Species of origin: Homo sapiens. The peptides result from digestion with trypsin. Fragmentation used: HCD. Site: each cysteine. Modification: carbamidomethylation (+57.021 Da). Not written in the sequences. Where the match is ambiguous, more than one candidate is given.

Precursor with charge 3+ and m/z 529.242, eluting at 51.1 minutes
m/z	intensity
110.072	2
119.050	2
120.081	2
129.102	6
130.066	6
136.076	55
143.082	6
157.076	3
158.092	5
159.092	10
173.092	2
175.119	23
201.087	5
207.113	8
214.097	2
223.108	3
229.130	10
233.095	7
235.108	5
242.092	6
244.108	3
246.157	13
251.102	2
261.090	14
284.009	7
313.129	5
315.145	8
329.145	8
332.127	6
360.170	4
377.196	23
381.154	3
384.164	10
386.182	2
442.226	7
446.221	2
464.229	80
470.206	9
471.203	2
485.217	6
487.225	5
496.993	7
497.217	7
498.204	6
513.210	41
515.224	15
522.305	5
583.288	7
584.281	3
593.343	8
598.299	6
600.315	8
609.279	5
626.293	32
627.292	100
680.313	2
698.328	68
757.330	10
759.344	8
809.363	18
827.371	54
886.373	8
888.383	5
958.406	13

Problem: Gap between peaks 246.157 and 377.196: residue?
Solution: That is a gap of 131.039, so it matches methionine (M) (residue mass 131.040).

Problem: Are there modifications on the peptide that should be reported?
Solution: No, nothing to report.

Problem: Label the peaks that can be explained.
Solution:
m/z 136.076: Y immonium
m/z 143.082: internal AA
m/z 158.092: y1-NH3
m/z 159.092: W immonium
m/z 173.092: internal AE-CO
m/z 175.119: y1
m/z 201.087: internal AE
m/z 207.113: internal AY-CO
m/z 223.108: internal YS-CO
m/z 229.130: y2-NH3
m/z 233.095: internal ME-CO
m/z 235.108: internal AY
m/z 244.108: b2
m/z 246.157: y2
m/z 251.102: internal YS
m/z 261.090: internal ME
m/z 315.145: b3
m/z 329.145: internal GAAE
m/z 332.127: internal MEA
m/z 360.170: y3-NH3
m/z 377.196: y3
m/z 386.182: b4
m/z 446.221: y4-H2O
m/z 464.229: y4
m/z 497.217: b5-H2O
m/z 515.224: b5
m/z 609.279: y5-H2O
m/z 627.292: y5
m/z 680.313: y6-H2O
m/z 698.328: y6
m/z 759.344: b7
m/z 809.363: y7-H2O
m/z 827.371: y7
m/z 888.383: b8
m/z 958.406: y8

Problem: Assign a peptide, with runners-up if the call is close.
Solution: WGAAEIMEAYSMAR
Confidence in the match: 99%
Alternative assignments: nothing close

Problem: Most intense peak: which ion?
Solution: You are looking at y5 at m/z 627.292, which corresponds to the last 5 residues (YSMAR), charge 1+.